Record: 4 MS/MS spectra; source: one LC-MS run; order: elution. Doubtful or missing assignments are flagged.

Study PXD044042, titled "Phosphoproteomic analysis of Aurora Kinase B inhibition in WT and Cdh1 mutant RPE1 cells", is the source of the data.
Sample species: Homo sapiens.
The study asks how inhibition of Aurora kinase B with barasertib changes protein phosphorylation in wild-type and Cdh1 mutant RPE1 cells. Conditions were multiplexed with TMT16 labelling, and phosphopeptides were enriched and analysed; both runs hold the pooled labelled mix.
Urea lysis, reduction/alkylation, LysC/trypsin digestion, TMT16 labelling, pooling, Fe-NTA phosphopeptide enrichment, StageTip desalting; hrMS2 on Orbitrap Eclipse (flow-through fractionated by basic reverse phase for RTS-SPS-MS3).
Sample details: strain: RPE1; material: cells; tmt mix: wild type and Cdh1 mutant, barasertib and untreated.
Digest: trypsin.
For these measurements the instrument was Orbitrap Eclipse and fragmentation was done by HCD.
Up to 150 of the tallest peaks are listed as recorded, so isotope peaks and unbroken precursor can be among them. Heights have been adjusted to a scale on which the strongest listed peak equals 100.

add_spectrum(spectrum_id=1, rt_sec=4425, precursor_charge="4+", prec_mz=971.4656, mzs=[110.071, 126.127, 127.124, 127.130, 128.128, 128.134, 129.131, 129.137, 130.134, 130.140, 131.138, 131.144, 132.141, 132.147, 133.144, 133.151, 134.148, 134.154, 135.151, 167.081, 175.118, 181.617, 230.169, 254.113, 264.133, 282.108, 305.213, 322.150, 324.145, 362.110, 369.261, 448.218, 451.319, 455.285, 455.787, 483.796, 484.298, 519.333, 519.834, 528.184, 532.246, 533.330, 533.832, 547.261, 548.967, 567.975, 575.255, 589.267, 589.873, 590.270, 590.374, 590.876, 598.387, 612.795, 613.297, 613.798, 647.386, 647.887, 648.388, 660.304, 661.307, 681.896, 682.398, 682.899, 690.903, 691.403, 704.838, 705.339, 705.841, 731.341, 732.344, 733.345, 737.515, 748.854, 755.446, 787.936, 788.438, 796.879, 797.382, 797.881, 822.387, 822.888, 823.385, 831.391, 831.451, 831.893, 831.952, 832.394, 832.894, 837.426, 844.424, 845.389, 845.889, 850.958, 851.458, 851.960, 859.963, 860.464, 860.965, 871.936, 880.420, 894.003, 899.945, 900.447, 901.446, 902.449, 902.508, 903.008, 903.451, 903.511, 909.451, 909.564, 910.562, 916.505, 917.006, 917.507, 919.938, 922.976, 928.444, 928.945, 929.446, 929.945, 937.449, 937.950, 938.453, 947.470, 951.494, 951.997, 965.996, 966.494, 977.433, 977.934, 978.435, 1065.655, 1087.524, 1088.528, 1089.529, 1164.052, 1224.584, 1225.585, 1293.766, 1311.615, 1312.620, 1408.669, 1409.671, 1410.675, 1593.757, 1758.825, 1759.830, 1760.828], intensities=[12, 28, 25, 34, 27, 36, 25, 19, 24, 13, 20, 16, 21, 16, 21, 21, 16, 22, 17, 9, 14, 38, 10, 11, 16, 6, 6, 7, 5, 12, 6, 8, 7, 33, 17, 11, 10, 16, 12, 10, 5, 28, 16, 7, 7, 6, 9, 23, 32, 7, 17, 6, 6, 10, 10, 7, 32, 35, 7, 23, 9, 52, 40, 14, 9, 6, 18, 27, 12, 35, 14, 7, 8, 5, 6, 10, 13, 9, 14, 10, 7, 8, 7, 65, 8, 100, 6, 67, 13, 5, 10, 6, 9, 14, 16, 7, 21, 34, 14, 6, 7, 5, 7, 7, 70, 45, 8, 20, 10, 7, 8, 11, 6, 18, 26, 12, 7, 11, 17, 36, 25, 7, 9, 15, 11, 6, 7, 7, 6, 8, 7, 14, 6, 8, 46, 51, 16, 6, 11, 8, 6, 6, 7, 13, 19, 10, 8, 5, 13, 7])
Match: (tmtpro)-K(tmtpro)GDGVLDS(ph)PDSGLPPS(ph)PSPSHWGLAAGGGGGER (prob. 0.95)
Molecular formula: C149[13C]14H256N42[15N]4O59P2; Theoretical neutral mass: 3881.8272 Da; Matched intensity: 81%; Bonds covered: 19 of 32; From protein: Refilin-B (RFLNB, Q8N5W9); Location: 19-51; Organism: Homo sapiens
Identified fragments: H immonium at 110.07 | tag reporter at 126.13 | tag reporter at 127.12 | tag reporter at 127.13 | tag reporter at 128.13 | tag reporter at 128.13 | tag reporter at 129.13 | tag reporter at 129.14 | tag reporter at 130.13 | tag reporter at 130.14 | tag reporter at 131.14 | tag reporter at 131.14 | tag reporter at 132.14 | tag reporter at 132.15 | tag reporter at 133.14 | tag reporter at 133.15 | tag reporter at 134.15 | tag reporter at 134.15 | tag reporter at 135.15 | y1 at 175.12 | intact tag at 305.21 | internal-PSH at 322.15 | internal-HW at 324.15 | internal-PPS(ph) at 362.11 | b1²⁺ at 369.26 | b3²⁺ at 455.29 | b3²⁺ isotope at 455.79 | b4²⁺ at 483.80 | b4²⁺ isotope at 484.30 | y6 at 532.25 | b5²⁺ at 533.33 | b5²⁺ isotope at 533.83 | y7 at 589.27 | b6²⁺ at 589.87 | y7 isotope at 590.27 | b6²⁺ isotope at 590.37 | b6²⁺ 2nd isotope at 590.88 | y13²⁺ at 612.80 | y13²⁺ isotope at 613.30 | y13²⁺ 2nd isotope at 613.80 | b7²⁺ at 647.39 | b7²⁺ isotope at 647.89 | b7²⁺ 2nd isotope at 648.39 | y8 at 660.30 | y8 isotope at 661.31 | b8-H3PO4²⁺ at 681.90 | b8-H3PO4²⁺ isotope at 682.40 | b8-H3PO4²⁺ 2nd isotope at 682.90 | y15²⁺ at 704.84 | y15²⁺ isotope at 705.34 | y15²⁺ 2nd isotope at 705.84 | y9 at 731.34 | y9 isotope at 732.34 | y9 2nd isotope at 733.35 | b1 at 737.52 | b10-H3PO4²⁺ at 787.94 | b10-H3PO4²⁺ isotope at 788.44 | y17²⁺ at 796.88 | y17²⁺ isotope at 797.38 | y17²⁺ 2nd isotope at 797.88 | y18-H3PO4²⁺ at 831.39 | b11-H3PO4²⁺ at 831.45 | y18-H3PO4²⁺ isotope at 831.89 | b11-H3PO4²⁺ isotope at 831.95 | y18-H3PO4²⁺ 2nd isotope at 832.39 | y18-H3PO4²⁺ 3rd isotope at 832.89 | y10 at 844.42 | b12-H3PO4²⁺ at 859.96 | b12-H3PO4²⁺ isotope at 860.46 | b12-H3PO4²⁺ 2nd isotope at 860.97 | b12-H2O²⁺ at 899.95 | b12-H2O²⁺ isotope at 900.45 | y11 at 901.45 | y11 isotope at 902.45 | y11 2nd isotope at 903.45 | b3 at 909.56 | b3 isotope at 910.56 | b13-H3PO4²⁺ at 916.51 | b13-H3PO4²⁺ isotope at 917.01 | b13-H3PO4²⁺ 2nd isotope at 917.51 | y20-H3PO4²⁺ at 928.44 | y20-H3PO4²⁺ isotope at 928.95 | y20-H3PO4²⁺ 2nd isotope at 929.45 | y20-H3PO4²⁺ 3rd isotope at 929.95 | y20²⁺ at 977.43 | y20²⁺ isotope at 977.93 | y20²⁺ 2nd isotope at 978.44 | b5 at 1065.66 | y12 at 1087.52 | y12 isotope at 1088.53 | y12 2nd isotope at 1089.53 | y13 at 1224.58 | y13 isotope at 1225.59 | b7 at 1293.77 | y14 at 1311.62 | y14 isotope at 1312.62 | y15 at 1408.67 | y15 isotope at 1409.67 | y15 2nd isotope at 1410.68 | y19-H3PO4 at 1758.83

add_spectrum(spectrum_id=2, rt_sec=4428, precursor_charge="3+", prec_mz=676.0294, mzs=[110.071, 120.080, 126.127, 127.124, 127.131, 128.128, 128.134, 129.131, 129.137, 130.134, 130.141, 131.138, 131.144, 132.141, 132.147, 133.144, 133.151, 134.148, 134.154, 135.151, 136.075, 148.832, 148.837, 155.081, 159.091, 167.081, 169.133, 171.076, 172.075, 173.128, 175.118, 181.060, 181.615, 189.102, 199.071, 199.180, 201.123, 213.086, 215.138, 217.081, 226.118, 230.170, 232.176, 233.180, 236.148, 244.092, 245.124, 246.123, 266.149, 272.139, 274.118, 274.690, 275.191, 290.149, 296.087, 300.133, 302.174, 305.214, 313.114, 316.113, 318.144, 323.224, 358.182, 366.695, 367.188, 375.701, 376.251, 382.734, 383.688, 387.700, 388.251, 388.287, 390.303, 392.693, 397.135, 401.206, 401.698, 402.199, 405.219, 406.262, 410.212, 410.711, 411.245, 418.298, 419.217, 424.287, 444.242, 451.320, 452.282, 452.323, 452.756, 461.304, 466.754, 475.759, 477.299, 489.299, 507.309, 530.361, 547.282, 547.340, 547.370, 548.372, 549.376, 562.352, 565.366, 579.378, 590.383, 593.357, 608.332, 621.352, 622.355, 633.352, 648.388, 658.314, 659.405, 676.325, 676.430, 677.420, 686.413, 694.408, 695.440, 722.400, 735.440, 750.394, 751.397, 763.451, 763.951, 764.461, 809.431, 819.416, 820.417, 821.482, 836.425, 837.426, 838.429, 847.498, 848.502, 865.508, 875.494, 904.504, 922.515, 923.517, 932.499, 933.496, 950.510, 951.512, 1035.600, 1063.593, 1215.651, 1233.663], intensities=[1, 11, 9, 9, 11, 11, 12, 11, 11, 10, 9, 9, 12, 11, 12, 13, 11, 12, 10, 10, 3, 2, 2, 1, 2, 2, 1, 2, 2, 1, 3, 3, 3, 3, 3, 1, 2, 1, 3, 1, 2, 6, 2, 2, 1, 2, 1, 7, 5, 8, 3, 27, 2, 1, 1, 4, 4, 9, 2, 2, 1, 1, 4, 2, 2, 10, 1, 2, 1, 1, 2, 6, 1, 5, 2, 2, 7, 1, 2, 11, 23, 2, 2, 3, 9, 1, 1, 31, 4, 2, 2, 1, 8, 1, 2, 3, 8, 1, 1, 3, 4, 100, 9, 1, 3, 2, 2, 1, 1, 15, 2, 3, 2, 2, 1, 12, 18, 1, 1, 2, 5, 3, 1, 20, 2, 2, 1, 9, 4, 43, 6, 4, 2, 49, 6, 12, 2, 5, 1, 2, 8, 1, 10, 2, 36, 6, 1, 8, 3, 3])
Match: (tmtpro)-TTNESLLTS(ph)FPK(tmtpro) (prob. 0.95)
Molecular formula: C75[13C]14H147N16[15N]4O30P; Theoretical neutral mass: 2025.0681 Da; Matched intensity: 70%; Bonds covered: 10 of 11; From protein: RB1-inducible coiled-coil protein 1 (RB1CC1, Q8TDY2); Location: 249-260; Organism: Homo sapiens
Identified fragments: F immonium at 120.08 | tag reporter at 126.13 | tag reporter at 127.12 | tag reporter at 127.13 | tag reporter at 128.13 | tag reporter at 128.13 | tag reporter at 129.13 | tag reporter at 129.14 | tag reporter at 130.13 | tag reporter at 130.14 | tag reporter at 131.14 | tag reporter at 131.14 | tag reporter at 132.14 | tag reporter at 132.15 | tag reporter at 133.14 | tag reporter at 133.15 | tag reporter at 134.15 | tag reporter at 134.15 | tag reporter at 135.15 | internal-SL-CO at 173.13 | internal-ES-H2O at 199.07 | internal-SL at 201.12 | internal-LT at 215.14 | internal-ES at 217.08 | internal-NE at 244.09 | y2²⁺ at 274.69 | y2²⁺ isotope at 275.19 | intact tag at 305.21 | y4-H3PO4²⁺ at 382.73 | b1 at 406.26 | y1 at 451.32 | y1 isotope at 452.32 | b2-H2O at 489.30 | b2 at 507.31 | y2-H2O at 530.36 | y2 at 548.37 | y2 isotope at 549.38 | a3 at 593.36 | b3 at 621.35 | b3 isotope at 622.36 | y3 at 695.44 | a4 at 722.40 | b4 at 750.39 | b4 isotope at 751.40 | y4-H3PO4 at 764.46 | a5 at 809.43 | b5-H2O at 819.42 | b5-H2O isotope at 820.42 | b5 at 837.43 | b5 isotope at 838.43 | y5-H3PO4 at 865.51 | a6 at 922.52 | a6 isotope at 923.52 | b6-H2O at 932.50 | b6-H2O isotope at 933.50 | b6 at 950.51 | b6 isotope at 951.51 | a7 at 1035.60 | b7 at 1063.59 | b9-H3PO4 at 1233.66

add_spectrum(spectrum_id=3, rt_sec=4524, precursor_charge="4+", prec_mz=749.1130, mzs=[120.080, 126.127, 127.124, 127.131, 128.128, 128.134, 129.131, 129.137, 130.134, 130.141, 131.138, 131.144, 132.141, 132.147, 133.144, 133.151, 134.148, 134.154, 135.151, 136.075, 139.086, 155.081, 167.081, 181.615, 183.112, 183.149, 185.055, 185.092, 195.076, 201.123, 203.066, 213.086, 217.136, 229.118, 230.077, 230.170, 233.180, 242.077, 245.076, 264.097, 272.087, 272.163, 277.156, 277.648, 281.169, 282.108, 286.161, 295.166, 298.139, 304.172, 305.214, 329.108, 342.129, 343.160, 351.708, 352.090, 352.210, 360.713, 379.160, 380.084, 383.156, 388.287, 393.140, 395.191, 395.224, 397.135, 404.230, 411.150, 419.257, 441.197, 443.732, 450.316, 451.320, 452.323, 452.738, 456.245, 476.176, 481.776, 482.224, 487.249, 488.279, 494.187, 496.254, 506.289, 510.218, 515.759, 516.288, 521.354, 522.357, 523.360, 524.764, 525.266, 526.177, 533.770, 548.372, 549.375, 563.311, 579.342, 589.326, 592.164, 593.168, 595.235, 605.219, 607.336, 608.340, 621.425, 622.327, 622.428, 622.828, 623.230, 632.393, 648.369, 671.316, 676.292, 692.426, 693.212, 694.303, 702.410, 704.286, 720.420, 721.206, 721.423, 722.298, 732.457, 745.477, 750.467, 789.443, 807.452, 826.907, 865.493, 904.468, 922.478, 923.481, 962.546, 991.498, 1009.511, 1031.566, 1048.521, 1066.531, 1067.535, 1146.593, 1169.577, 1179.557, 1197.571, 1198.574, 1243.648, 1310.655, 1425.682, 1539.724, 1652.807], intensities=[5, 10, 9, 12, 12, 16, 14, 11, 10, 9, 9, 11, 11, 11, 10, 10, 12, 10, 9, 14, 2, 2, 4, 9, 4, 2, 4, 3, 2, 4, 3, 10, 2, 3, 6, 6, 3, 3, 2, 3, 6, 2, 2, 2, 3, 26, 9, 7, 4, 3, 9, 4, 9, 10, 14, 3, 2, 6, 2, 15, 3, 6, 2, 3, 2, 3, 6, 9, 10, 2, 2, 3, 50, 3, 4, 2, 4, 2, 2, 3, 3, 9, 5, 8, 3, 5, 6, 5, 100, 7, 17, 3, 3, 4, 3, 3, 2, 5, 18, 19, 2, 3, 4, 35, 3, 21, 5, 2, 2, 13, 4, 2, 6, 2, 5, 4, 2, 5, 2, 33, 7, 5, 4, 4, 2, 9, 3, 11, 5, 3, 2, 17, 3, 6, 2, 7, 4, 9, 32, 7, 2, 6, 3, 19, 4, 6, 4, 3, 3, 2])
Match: (tmtpro)-NSTLSDSGMIDNLPDS(ph)PDEVAK(tmtpro) (prob. 0.99)
Molecular formula: C110[13C]14H204N27[15N]4O49PS; Theoretical neutral mass: 2992.4234 Da; Matched intensity: 72%; Bonds covered: 18 of 21; From protein: SH3 domain-binding protein 4 (SH3BP4, Q9P0V3); Location: 116-137; Organism: Homo sapiens
Identified fragments: tag reporter at 126.13 | tag reporter at 127.12 | tag reporter at 127.13 | tag reporter at 128.13 | tag reporter at 128.13 | tag reporter at 129.13 | tag reporter at 129.14 | tag reporter at 130.13 | tag reporter at 130.14 | tag reporter at 131.14 | tag reporter at 131.14 | tag reporter at 132.14 | tag reporter at 132.15 | tag reporter at 133.14 | tag reporter at 133.15 | tag reporter at 134.15 | tag reporter at 134.15 | tag reporter at 135.15 | internal-LS-H2O at 183.11 | internal-SD-H2O at 185.06 | internal-PD-CO at 185.09 | internal-LS at 201.12 | internal-SD at 203.07 | internal-PD at 213.09 | internal-ID at 229.12 | internal-DN at 230.08 | internal-DE at 245.08 | intact tag at 305.21 | internal-PDE at 342.13 | internal-IDN at 343.16 | internal-PDS(ph) at 380.08 | b1 at 419.26 | internal-PDEV at 441.20 | y1 at 451.32 | y1 isotope at 452.32 | internal-IDNL at 456.25 | y6²⁺ at 481.78 | b2-H2O at 488.28 | b2 at 506.29 | y7-H3PO4²⁺ at 516.29 | y2 at 522.36 | y2 isotope at 523.36 | a3 at 579.34 | b3-H2O at 589.33 | internal-PDS(ph)PD at 592.16 | internal-PDS(ph)PD isotope at 593.17 | b3 at 607.34 | b3 isotope at 608.34 | y3 at 621.43 | y9-H3PO4²⁺ at 622.33 | y3 isotope at 622.43 | y9-H3PO4²⁺ isotope at 622.83 | y9²⁺ at 671.32 | a4 at 692.43 | b4-H2O at 702.41 | b4 at 720.42 | internal-PDS(ph)PDE at 721.21 | b4 isotope at 721.42 | y4-H2O at 732.46 | b5-H2O at 789.44 | b5 at 807.45 | y5 at 865.49 | b6-H2O at 904.47 | b6 at 922.48 | b6 isotope at 923.48 | y6 at 962.55 | b7-H2O at 991.50 | b7 at 1009.51 | y7-H3PO4 at 1031.57 | b8-H2O at 1048.52 | b8 at 1066.53 | b8 isotope at 1067.54 | y8-H3PO4 at 1146.59 | a9 at 1169.58 | b9-H2O at 1179.56 | b9 at 1197.57 | b9 isotope at 1198.57 | y9-H3PO4 at 1243.65 | b10 at 1310.66 | b11 at 1425.68 | b12 at 1539.72 | b13 at 1652.81

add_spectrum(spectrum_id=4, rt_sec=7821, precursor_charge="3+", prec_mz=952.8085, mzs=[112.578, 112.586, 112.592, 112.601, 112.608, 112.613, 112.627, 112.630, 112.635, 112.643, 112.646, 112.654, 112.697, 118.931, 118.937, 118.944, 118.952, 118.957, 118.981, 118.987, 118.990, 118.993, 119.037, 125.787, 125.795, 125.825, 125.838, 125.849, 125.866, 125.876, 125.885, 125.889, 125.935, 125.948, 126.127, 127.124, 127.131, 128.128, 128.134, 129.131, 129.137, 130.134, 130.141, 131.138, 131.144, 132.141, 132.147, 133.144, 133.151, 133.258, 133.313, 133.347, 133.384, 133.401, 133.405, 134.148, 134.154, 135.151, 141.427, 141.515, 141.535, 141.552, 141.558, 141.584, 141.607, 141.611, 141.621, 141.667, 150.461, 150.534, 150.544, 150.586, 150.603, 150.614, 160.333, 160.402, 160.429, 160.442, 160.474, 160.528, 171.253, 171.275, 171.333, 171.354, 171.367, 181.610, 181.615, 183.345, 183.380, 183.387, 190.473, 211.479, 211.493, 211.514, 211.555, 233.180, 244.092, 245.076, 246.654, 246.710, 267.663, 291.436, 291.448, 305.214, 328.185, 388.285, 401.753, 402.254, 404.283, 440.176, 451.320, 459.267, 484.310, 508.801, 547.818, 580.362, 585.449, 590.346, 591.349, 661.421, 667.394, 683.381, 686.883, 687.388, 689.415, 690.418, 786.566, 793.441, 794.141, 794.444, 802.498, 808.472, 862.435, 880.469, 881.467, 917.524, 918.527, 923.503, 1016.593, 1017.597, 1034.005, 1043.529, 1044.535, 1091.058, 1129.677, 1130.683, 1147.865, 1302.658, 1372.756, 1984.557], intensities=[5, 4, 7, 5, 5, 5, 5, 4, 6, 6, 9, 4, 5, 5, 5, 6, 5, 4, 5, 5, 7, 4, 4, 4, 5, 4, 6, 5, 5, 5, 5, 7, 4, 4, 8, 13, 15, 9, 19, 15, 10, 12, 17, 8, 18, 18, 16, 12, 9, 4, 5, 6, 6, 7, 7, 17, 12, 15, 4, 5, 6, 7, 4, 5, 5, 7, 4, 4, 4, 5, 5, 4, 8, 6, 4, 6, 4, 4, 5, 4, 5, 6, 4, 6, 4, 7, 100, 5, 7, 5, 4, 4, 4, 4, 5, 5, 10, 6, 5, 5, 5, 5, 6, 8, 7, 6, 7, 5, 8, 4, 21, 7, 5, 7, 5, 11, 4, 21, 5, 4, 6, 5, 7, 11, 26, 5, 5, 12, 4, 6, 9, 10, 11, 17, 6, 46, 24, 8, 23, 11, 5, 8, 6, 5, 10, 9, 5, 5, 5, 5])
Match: (tmtpro)-VADVLDVLNEVDEYSGS(ph)SEK(tmtpro) (prob. 0.80); (tmtpro)-VADVLDVLNEVDEYS(ph)GSSEK(tmtpro) (prob. 0.15)
Too few site-determining ions to place the modification firmly.
From protein: Breast cancer type 1 susceptibility protein (BRCA1, P38398); Location: 409-428; Organism: Homo sapiens
Identified fragments (best match): tag reporter at 126.13 | tag reporter at 127.12 | tag reporter at 127.13 | tag reporter at 128.13 | tag reporter at 128.13 | tag reporter at 129.13 | tag reporter at 129.14 | tag reporter at 130.13 | tag reporter at 130.14 | tag reporter at 131.14 | tag reporter at 131.14 | tag reporter at 132.14 | tag reporter at 132.15 | tag reporter at 133.14 | tag reporter at 133.15 | tag reporter at 134.15 | tag reporter at 134.15 | tag reporter at 135.15 | intact tag at 305.21 | internal-DVL at 328.19 | b1 at 404.28 | y1 at 451.32 | y2 at 580.36 | b3 at 590.35 | b3 isotope at 591.35 | a4 at 661.42 | y3 at 667.39 | b4 at 689.42 | b4 isotope at 690.42 | y5-H3PO4 at 793.44 | y5-H3PO4 isotope at 794.44 | b5 at 802.50 | y6-H3PO4 at 880.47 | y6-H3PO4 isotope at 881.47 | b6 at 917.52 | b6 isotope at 918.53 | b7 at 1016.59 | b7 isotope at 1017.60 | y7-H3PO4 at 1043.53 | y7-H3PO4 isotope at 1044.54 | b8 at 1129.68 | b8 isotope at 1130.68 | b10 at 1372.76